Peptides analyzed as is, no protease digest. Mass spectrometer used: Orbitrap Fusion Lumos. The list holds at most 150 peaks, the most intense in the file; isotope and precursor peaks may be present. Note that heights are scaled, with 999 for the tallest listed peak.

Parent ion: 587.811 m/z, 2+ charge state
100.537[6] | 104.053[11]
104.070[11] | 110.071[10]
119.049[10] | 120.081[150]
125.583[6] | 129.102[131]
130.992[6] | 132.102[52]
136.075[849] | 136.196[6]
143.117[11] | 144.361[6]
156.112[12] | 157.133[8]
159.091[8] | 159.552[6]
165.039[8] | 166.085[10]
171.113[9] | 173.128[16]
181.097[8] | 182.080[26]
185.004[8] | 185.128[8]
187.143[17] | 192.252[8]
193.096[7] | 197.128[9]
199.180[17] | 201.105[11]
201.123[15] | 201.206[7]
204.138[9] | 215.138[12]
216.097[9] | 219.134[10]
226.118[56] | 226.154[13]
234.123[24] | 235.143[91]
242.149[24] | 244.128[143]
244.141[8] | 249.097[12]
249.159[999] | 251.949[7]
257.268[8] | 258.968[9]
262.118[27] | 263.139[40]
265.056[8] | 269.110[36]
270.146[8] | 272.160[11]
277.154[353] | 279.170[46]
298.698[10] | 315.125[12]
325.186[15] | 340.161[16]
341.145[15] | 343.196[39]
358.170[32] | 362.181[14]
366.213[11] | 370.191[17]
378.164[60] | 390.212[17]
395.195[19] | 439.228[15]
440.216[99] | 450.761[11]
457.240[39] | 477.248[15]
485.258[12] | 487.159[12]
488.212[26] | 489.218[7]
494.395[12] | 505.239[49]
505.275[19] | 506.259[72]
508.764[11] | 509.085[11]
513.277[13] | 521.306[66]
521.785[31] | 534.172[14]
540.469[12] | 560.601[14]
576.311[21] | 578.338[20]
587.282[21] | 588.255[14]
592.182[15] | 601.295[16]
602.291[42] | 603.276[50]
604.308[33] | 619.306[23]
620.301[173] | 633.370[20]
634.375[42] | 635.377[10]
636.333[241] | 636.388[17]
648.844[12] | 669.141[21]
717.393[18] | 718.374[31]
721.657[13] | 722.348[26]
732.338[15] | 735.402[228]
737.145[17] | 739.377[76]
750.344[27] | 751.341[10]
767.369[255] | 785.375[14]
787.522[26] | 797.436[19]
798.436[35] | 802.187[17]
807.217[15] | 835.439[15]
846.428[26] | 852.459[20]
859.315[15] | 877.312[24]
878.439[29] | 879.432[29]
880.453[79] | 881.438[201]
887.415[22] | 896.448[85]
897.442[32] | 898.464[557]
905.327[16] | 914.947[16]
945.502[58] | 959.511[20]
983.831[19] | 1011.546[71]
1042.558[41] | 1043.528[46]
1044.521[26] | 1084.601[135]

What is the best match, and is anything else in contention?
YLYVDKNFI
Probability: 0.99

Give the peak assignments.
F immonium: 120.081
y1: 132.102
Y immonium: 136.075
NF-CO internal: 234.123
YV-CO internal: 235.143
DK internal: 244.128
a2: 249.159
NF internal: 262.118
YV internal: 263.139
b2: 277.154
y2: 279.170
VDK internal: 343.196
DKN internal: 358.170
YVD internal: 378.164
KNF internal: 390.212
b3: 440.216
VDKN internal: 457.240
DKNF internal: 505.239
YVDK internal: 506.259
y4: 521.306
y5-NH3: 619.306
y5: 636.333
y6-H2O: 717.393
y6-NH3: 718.374
y6: 735.402
b7-H2O: 878.439
y7-H2O: 880.453
y7-NH3: 881.438
b7: 896.448
y7: 898.464
y8: 1011.546

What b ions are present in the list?
b2, b3 and b7.

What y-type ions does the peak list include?
y1, y2, y4, y5, y6, y7 and y8.

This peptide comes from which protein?
Myosin-9 (MYH9, P35579, Homo sapiens), residues 9 to 17.

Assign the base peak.
Identity of m/z 249.159: a2 - the first 2 residues (YL), charge 1+, minus CO.